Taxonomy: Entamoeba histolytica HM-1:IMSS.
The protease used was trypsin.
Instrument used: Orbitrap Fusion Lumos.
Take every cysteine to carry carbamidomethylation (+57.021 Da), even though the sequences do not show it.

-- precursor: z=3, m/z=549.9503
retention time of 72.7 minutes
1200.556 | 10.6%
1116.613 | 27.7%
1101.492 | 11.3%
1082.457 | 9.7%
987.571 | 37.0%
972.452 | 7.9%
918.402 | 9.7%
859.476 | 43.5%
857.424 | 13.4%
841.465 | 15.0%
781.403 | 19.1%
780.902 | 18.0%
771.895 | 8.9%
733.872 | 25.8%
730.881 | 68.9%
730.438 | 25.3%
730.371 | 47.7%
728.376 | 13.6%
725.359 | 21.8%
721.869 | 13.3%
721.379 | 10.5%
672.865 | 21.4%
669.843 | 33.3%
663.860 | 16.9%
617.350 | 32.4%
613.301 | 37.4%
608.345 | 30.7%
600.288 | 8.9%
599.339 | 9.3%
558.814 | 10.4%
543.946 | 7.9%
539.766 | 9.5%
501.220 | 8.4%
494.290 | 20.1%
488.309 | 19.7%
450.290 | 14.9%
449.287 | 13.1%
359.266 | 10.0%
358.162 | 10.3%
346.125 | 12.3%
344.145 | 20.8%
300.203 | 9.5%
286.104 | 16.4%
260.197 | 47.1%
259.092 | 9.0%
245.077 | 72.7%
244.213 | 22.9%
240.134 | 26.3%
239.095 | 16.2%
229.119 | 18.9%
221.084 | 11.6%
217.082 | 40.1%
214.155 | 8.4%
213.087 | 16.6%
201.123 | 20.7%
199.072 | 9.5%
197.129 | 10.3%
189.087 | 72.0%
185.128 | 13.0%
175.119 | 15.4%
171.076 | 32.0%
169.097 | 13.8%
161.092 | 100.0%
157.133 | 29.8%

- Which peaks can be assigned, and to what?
  161.092: a2
245.077: internal-DE
189.087: b2
730.371: y12++
260.197: y2
859.476: y7
217.082: internal-TD
987.571: y8
617.350: y5
171.076: b2-H2O
608.345: y10++
1116.613: y9
730.438: y6
672.865: y11++
344.145: internal-DEV
201.123: internal-EV-CO
494.290: y8++
488.309: y4
781.403: y13++ iso1
229.119: internal-EV
780.902: y13++
663.860: y11-H2O++
286.104: b3-H2O
841.465: y7-H2O
721.869: y12-NH3++
346.125: internal-TDE
721.379: y12-H2O++
558.814: y9++
358.162: internal-EVE
359.266: y3
918.402: b8
199.072: internal-TD-H2O
599.339: y5-H2O
259.092: internal-EE
771.895: y13-H2O++
501.220: internal-EIEE
543.946: precursor-H2O+++

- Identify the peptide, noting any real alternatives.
  STDEVEKEIEEVIK
Probability: 99%

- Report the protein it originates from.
  Uncharacterized protein (EHI_199150, C4LWW0), residues 13 to 26.